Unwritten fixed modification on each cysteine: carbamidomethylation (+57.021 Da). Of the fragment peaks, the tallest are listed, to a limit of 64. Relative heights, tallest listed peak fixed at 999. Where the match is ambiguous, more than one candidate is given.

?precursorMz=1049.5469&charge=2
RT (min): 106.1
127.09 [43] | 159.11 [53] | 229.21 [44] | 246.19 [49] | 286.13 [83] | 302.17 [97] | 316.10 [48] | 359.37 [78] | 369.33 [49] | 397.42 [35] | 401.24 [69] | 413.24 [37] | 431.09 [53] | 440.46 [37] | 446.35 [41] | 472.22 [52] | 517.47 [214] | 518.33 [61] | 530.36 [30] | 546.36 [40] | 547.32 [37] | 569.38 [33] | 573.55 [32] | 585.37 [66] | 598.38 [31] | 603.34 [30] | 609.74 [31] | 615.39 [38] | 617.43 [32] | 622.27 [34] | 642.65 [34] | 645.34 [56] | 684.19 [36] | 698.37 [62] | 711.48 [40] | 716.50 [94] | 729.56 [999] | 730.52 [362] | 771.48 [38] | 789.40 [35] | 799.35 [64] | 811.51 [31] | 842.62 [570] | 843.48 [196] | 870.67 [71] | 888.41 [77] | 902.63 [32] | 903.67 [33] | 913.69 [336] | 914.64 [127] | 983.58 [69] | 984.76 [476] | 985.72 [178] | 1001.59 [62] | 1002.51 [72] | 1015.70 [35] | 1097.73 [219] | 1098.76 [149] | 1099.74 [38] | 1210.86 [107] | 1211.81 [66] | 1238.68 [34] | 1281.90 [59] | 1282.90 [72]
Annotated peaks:
  246.19 y2
  359.37 y3
  446.35 y4
  517.47 y5
  729.56 y7
  842.62 y8
  913.69 y9
  984.76 y10
  1097.73 y11
  1210.86 y12
  1281.90 y13
  286.13 b2
  401.24 b3
  530.36 b4
  645.34 b5
  716.50 b6
  888.41 b8
  1001.59 b9
  229.21 y2-NH3
  615.39 y6-NH3
  711.48 y7-H2O
  698.37 b6-H2O
  983.58 b9-H2O
  1238.68 b12-H2O
  617.43 a5
  789.40 a7
  159.11 Imm-W
  518.33 y5 M+1
  730.52 y7 M+1
  843.48 y8 M+1
  914.64 y9 M+1
  985.72 y10 M+1
  1098.76 y11 M+1
  1211.81 y12 M+1
Match: VWDEDATALLAALPDASLAR
Assignment confidence: 99%
Modified residues: none; Chemical formula: C93H148N24O31; Monoisotopic mass: 2097.0742 Da; Error: +2.4 ppm; Share of listed intensity explained: 79%; Cleavages seen: 16 of 19; Neutral mass: 2097.079 Da; Order not shown by the fragments: V1-W2, P14-D15, A19-R20

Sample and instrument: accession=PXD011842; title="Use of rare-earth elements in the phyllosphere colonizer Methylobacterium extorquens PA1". organism=Methylorubrum extorquens PA1. Experimental condition: strain: PA1; material: bacterial cells. Digestion enzyme: trypsin. Instrument: Orbitrap Fusion, HCD. Fragment masses are of low resolution, good to about 0.5 m/z.